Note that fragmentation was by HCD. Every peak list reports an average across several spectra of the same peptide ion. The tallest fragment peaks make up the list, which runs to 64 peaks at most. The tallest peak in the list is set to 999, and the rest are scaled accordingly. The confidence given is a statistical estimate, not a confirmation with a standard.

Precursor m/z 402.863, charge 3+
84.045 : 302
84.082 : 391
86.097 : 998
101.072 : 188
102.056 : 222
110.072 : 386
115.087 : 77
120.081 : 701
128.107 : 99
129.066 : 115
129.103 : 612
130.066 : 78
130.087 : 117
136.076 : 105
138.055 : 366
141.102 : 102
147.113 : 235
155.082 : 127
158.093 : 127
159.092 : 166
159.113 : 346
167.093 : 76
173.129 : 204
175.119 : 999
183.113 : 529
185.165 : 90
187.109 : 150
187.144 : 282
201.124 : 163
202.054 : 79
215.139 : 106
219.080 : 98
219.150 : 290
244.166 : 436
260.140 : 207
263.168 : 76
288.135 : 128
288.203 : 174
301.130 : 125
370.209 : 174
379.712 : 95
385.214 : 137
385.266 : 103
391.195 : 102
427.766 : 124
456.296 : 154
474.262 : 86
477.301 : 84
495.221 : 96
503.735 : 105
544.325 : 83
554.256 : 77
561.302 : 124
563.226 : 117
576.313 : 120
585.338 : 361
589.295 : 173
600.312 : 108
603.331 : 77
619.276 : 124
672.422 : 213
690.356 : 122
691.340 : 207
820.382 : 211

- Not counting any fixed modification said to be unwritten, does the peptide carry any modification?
  Negative.

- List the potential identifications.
  VTWEDGKSER (prob. 99%)

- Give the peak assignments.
  175.119 y1, 391.195 y3, 576.313 y5, 691.340 y6, 820.382 y7, 503.735 y8²⁺, 554.256 y9²⁺, 201.124 b2, 158.093 y1-NH3, 495.221 y8-NH3²⁺, 183.113 b2-H2O, 173.129 a2, 84.045 imm(E-H2O), 84.082 imm(K-NH3), 102.056 imm(E), 159.092 imm(W)

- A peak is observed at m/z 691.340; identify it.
  That peak, m/z 691.340, is y6: the last 6 residues (DGKSER), charge 1+.

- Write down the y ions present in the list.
  y1, y3, y5, y6, y7, y8 and y9.

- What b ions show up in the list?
  b2.

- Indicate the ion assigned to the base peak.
  You are looking at y1 at m/z 175.119, which corresponds to the last residue (R), charge 1+.